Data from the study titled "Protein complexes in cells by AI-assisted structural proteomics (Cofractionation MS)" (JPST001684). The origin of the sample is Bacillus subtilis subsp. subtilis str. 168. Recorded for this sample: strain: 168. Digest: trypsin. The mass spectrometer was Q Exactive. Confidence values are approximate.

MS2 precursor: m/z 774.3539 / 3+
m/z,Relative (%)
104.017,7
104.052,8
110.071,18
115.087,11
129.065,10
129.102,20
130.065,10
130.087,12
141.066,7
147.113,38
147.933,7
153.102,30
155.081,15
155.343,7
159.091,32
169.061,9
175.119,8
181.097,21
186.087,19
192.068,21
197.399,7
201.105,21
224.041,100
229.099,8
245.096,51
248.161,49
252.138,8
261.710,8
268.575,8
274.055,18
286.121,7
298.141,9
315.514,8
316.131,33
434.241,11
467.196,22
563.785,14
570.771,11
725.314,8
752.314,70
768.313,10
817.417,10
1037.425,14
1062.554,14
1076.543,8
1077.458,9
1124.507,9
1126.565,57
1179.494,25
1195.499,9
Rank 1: ANSGHPGMPM[Oxidation]GAAPM[Oxidation]AYTLWTK [80%]; alternatively ANSGHPGM[Oxidation]PMGAAPM[Oxidation]AYTLWTK [10%]
The site of the modification is ambiguous.
Protein's organism: Bacillus subtilis
Precursor neutral mass: 2320.040 Da
Identified fragments, taking the likeliest candidate: 752.314 = b8; 1126.565 = y9; 248.161 = y2; 147.113 = y1; 316.131 = internal APM[Oxidation]; 159.091 = immonium W; 467.196 = b5; 129.102 = y1-H2O; 186.087 = b2; 110.071 = immonium H; 563.785 = y9++; 130.087 = y1-NH3; 434.241 = y3; 169.061 = b2-NH3; 1195.499 = b13; 104.052 = immonium M; 286.121 = internal PGM